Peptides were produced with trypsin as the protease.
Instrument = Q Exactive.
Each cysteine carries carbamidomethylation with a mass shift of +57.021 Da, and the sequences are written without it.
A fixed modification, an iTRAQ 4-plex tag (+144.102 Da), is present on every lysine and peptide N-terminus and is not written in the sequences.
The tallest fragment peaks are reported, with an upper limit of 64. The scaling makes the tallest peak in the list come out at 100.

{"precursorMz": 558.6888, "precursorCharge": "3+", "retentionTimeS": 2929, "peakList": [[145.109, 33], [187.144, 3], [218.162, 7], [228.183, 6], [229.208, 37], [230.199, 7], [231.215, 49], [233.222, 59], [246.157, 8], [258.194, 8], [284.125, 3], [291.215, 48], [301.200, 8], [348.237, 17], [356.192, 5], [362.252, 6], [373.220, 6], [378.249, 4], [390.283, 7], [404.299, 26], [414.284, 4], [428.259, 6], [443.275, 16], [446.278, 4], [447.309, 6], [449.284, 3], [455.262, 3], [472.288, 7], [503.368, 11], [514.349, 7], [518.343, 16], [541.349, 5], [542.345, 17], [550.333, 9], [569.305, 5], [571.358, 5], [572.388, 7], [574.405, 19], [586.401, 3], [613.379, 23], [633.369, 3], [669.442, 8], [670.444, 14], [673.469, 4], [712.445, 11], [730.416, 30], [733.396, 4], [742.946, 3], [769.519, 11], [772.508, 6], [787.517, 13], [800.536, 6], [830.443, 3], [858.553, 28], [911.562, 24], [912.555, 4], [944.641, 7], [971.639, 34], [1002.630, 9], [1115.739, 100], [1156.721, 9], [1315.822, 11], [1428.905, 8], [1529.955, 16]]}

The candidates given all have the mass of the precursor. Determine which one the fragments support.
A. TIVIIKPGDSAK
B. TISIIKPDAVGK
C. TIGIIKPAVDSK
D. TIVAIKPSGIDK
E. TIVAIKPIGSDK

It is B, TISIIKPDAVGK. A count of matched b and y ions gives 7 for A, 12 for B, 5 for C, 4 for D and 4 for E.

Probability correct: 99%
Fragment annotation:
145.11,cleaved tag
218.16,a1
246.16,b1
284.13,internal-PDA
291.22,y1
348.24,y2
428.26,b3-H2O
446.28,b3
447.31,y3
518.34,y4
541.35,b4-H2O
586.40,internal-SIIK
633.37,y5
730.42,y6
944.64,b6
1156.72,b8
1315.82,y10
1428.91,y11
Looks chimeric with: LAGGVAVIK, charge 2, m/z 558.37; its peaks: y2 404.30, b4 443.28, y3 503.37, b5 542.35, y4 574.41, b6 613.38, b7 712.45, y7 787.52, y8 858.55